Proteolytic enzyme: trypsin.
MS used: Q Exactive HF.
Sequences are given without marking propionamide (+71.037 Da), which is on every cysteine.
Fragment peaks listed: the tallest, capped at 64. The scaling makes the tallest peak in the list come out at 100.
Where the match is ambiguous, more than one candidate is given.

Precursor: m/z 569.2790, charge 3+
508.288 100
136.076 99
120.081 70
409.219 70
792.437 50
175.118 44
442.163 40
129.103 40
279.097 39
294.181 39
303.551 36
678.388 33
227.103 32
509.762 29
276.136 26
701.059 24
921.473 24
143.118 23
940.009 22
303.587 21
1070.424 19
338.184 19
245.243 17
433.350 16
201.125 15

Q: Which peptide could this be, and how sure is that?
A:
1. YDYVFPENGLVAYR, probability 0.99

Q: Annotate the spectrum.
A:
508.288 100 y4
136.076 99 imm Y
120.081 70 imm F
409.219 70 y3
792.437 50 y7
175.118 44 y1
442.163 40 b3
129.103 40 ?
279.097 39 b2
294.181 39 ?
303.551 36 ?
678.388 33 y6
227.103 32 PE internal
509.762 29 y9²⁺
276.136 26 ?
701.059 24 ?
921.473 24 y8
143.118 23 ?
940.009 22 ?
303.587 21 ?
1070.424 19 ?
338.184 19 y2
245.243 17 ?
433.350 16 ?
201.125 15 ?